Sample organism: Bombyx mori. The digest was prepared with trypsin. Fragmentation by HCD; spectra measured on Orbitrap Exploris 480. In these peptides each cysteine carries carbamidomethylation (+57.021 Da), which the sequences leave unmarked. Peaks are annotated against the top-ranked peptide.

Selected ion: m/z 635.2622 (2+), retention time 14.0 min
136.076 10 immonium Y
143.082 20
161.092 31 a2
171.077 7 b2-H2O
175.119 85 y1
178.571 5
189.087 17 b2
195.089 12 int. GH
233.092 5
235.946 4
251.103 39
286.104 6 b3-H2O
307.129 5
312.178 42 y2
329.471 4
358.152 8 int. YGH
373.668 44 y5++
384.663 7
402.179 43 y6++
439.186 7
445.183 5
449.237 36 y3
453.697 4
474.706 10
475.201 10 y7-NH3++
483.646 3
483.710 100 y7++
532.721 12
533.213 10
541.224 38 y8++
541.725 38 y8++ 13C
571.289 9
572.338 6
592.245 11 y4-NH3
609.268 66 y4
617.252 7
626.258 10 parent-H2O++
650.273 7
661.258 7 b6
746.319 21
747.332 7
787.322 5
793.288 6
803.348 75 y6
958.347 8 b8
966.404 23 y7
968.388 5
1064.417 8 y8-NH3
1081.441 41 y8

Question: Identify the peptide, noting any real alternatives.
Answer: STN(deam)YGHCHHR [firm]

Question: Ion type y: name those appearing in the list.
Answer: y1, y2, y3, y4, y5, y6, y7 and y8.

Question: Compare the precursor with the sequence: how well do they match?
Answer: Taking 635.2625 as the calculated m/z, the error equals -0.5 ppm.